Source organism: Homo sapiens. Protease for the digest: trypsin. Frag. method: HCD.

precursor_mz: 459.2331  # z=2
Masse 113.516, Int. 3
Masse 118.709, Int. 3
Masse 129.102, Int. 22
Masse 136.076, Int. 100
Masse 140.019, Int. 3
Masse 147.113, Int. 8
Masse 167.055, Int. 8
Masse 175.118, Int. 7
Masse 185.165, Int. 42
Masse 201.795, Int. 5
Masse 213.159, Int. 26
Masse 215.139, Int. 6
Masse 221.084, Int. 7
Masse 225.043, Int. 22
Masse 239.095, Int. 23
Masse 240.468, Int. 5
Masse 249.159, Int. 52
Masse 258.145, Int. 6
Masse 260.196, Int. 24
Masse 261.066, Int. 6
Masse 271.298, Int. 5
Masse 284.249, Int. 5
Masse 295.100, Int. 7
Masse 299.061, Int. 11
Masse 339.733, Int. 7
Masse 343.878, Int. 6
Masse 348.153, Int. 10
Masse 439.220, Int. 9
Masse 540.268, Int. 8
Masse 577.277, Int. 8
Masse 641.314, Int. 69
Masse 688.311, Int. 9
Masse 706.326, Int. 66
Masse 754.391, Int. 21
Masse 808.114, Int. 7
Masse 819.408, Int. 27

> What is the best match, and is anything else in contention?
YLTTYQ[Deamidated]K
Estimated probability: 99%

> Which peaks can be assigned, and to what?
129.102 → y1-H2O
136.076 → Y immonium
147.113 → y1
215.139 → internal LT
249.159 → a2
258.145 → y2-H2O
439.220 → y3
540.268 → y4
641.314 → y5
754.391 → y6

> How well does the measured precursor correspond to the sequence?
Theoretical m/z 459.2344; mass error -2.8 ppm.

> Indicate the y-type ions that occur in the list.
y1, y3, y4, y5 and y6.